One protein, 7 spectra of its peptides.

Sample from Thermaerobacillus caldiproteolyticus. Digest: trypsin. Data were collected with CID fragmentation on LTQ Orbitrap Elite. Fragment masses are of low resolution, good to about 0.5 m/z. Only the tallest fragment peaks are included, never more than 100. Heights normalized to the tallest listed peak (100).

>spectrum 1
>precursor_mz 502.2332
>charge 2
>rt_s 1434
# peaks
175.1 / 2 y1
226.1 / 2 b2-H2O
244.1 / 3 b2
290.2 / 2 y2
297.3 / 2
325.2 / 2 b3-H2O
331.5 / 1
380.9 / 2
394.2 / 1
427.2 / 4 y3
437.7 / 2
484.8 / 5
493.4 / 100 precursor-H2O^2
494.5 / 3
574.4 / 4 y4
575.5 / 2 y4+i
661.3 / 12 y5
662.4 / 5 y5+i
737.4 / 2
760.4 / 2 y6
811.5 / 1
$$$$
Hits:
* ENVSFHDR, probability 99%

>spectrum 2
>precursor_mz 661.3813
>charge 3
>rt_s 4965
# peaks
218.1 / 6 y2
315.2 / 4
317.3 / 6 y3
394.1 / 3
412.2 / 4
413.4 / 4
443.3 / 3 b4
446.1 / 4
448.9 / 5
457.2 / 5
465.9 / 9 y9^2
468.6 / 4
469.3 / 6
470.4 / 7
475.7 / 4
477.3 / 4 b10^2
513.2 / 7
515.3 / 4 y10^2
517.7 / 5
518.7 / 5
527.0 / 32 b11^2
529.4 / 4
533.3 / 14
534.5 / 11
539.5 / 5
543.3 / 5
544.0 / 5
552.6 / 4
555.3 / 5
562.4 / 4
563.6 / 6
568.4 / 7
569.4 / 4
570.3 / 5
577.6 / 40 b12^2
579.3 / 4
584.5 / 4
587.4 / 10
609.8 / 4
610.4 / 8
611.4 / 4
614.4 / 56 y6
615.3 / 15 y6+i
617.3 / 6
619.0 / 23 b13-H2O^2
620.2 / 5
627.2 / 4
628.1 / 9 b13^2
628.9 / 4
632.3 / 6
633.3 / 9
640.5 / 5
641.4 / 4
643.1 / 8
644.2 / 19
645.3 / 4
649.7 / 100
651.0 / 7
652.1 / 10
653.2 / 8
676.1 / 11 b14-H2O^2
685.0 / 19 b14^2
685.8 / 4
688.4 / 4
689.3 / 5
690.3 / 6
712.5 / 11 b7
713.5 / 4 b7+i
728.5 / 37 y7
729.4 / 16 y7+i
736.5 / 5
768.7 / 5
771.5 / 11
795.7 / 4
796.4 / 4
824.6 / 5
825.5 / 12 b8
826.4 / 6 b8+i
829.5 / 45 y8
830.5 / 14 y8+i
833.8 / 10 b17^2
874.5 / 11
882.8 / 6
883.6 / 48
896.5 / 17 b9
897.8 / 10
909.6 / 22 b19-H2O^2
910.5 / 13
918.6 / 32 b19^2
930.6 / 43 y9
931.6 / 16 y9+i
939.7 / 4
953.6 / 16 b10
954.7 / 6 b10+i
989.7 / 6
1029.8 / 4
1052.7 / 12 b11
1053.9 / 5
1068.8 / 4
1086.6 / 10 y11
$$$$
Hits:
* KANELGVLAGVTTNPSLVAK, probability 99%

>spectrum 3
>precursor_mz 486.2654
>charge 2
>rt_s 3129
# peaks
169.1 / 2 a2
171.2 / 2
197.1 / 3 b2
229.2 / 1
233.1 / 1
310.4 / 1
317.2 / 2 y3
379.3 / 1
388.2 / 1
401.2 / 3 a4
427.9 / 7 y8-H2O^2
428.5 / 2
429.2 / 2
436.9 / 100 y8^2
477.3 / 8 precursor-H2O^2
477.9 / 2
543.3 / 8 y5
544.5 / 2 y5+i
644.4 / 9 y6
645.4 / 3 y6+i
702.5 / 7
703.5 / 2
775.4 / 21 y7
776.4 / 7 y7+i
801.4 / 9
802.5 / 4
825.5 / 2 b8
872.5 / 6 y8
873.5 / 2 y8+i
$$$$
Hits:
* VPMTPEGLK, probability 99%

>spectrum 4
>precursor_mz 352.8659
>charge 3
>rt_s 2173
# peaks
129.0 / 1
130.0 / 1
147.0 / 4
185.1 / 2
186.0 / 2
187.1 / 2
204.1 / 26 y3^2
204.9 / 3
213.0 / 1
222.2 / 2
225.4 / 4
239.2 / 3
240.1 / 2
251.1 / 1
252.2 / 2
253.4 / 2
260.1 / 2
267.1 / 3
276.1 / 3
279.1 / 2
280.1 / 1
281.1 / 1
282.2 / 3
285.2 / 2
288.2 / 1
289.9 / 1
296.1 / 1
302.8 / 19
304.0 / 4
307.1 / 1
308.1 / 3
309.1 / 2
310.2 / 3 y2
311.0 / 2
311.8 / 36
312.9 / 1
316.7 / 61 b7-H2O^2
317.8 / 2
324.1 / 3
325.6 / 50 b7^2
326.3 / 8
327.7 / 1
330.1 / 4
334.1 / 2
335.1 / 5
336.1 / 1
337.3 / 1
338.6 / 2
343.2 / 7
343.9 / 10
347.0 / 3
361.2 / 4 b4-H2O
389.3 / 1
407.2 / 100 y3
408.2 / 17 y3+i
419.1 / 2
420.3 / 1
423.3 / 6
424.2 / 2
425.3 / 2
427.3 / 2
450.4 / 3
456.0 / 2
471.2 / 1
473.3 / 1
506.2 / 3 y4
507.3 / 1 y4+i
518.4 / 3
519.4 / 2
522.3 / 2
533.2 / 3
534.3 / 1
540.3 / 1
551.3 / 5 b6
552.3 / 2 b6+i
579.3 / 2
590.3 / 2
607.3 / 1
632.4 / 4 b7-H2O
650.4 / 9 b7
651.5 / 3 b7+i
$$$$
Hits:
* GAHIATVPYK, probability 98%

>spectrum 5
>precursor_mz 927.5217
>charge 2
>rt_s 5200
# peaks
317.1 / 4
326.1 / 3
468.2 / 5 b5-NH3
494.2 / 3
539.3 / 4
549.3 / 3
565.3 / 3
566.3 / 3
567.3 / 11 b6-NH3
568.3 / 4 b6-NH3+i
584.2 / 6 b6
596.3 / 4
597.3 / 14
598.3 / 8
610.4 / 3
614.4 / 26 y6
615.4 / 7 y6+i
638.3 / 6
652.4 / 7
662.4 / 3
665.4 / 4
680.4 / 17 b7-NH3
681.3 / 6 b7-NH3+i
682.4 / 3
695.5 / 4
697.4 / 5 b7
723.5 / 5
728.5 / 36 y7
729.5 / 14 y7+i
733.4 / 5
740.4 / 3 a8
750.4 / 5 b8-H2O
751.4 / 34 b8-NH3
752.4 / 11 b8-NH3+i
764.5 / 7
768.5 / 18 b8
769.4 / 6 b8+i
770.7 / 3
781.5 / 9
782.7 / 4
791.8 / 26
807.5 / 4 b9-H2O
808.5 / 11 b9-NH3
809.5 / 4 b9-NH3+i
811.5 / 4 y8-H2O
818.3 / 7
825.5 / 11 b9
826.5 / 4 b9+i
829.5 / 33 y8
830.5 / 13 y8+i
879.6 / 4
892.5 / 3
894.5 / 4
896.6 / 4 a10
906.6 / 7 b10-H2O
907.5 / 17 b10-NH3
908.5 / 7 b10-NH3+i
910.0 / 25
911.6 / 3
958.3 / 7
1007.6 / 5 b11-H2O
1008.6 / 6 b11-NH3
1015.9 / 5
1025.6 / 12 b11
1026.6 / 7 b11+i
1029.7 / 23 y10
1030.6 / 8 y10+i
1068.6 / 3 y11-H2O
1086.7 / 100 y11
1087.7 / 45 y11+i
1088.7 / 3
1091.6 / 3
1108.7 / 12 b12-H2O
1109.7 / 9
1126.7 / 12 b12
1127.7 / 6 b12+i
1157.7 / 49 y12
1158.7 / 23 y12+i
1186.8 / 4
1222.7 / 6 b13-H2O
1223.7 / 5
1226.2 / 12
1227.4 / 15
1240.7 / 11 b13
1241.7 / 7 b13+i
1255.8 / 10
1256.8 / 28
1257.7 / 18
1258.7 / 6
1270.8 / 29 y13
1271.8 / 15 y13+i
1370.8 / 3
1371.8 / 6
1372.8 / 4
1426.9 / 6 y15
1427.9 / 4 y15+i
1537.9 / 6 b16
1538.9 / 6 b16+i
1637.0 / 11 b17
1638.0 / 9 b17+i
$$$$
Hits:
* ANELGVLAGVTTNPSLVAK, probability 99%

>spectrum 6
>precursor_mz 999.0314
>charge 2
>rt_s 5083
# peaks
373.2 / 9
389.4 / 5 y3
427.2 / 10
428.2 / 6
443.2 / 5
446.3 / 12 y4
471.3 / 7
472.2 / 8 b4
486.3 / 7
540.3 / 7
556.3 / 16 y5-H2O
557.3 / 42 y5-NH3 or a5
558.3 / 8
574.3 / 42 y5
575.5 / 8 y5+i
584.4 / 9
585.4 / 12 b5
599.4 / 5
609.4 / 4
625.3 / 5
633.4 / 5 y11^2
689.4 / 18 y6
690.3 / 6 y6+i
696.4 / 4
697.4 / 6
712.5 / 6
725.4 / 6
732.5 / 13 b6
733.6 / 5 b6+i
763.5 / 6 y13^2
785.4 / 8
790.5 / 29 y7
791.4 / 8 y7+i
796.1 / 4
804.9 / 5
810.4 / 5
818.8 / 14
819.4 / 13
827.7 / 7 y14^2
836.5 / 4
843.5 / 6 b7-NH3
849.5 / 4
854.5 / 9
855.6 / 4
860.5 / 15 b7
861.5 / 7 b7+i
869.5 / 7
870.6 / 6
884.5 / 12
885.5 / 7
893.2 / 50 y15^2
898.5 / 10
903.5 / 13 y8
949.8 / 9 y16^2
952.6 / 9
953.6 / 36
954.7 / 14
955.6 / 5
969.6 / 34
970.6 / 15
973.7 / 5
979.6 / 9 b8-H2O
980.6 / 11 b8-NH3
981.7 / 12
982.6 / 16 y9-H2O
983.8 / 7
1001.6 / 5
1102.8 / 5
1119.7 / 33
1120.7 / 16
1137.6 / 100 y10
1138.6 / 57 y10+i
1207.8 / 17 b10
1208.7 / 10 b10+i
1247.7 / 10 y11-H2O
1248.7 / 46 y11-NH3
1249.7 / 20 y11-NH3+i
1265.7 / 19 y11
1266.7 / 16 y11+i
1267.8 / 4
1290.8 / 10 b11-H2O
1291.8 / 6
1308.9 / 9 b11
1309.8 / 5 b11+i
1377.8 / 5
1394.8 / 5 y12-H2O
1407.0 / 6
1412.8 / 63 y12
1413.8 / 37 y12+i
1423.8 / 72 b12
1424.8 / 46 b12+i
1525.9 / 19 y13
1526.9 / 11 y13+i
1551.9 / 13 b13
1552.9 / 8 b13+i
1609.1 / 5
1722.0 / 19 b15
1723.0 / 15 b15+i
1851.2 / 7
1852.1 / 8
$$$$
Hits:
* VLMQLFQHPLTDQGIEK, probability 99%

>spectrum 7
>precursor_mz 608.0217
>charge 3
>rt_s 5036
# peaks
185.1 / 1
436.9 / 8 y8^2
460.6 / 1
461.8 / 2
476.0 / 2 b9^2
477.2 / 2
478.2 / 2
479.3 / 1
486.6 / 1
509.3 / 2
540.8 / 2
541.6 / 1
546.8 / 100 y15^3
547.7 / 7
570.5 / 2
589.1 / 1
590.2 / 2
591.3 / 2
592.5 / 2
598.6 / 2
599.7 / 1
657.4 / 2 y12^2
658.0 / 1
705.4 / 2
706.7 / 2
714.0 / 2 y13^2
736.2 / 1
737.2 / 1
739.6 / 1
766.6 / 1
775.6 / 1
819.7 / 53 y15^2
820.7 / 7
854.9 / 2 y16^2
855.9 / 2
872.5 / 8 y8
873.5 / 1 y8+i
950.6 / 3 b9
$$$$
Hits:
* IAPNITIKVPMTPEGLK, probability 99%

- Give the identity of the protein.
  Probable transaldolase (tal, A0A7V9Z5J5).

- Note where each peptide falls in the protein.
  KANELGVLAGVTTNPSLVAK (15-34), ANELGVLAGVTTNPSLVAK (16-34), ENVSFHDR (35-42), IAPNITIKVPMTPEGLK (76-92), VPMTPEGLK (84-92), GAHIATVPYK (178-187), VLMQLFQHPLTDQGIEK (188-204).

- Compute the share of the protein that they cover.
  The coverage comes to 72 of 212 residues, or 34%.